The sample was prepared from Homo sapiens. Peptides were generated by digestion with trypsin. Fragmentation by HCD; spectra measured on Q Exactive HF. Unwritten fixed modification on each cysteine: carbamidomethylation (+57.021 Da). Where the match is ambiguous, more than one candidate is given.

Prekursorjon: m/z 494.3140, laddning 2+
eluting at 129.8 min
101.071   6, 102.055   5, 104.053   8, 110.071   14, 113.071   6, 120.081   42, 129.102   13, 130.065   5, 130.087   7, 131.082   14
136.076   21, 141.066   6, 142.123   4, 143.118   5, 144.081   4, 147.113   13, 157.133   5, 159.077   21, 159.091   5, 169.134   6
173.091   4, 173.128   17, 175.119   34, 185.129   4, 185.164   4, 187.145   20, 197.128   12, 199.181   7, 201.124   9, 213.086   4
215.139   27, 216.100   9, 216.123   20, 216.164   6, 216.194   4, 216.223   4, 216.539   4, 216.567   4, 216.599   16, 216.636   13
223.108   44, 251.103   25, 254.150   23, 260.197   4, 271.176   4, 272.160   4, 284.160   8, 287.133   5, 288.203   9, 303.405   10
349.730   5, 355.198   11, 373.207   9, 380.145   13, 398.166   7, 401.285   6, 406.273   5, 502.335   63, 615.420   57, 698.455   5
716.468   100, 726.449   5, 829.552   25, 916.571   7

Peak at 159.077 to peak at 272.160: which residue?
The distance between the peaks is 113.083, which fits the residue mass of leucine or isoleucine (L/I), 113.084.

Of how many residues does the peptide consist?
9 amino acid residues.

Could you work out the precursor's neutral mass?
From (m/z − 1.00728) × 2 we get 986.613 Da.

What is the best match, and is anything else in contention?
ASLTLTLLR, probability 99%

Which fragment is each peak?
131.082 [a2], 141.066 [b2-H2O], 159.077 [b2], 173.128 [SL-CO internal], 175.119 [y1], 187.145 [LT-CO internal], 197.128 [LT-H2O internal], 201.124 [SL internal], 215.139 [LT internal], 254.150 [b3-H2O], 271.176 [y2-NH3], 272.160 [b3], 288.203 [y2], 349.730 [y6-H2O++], 355.198 [b4-H2O], 373.207 [b4], 401.285 [y3], 406.273 [y7-H2O++], 502.335 [y4], 615.420 [y5], 698.455 [y6-H2O], 716.468 [y6], 829.552 [y7]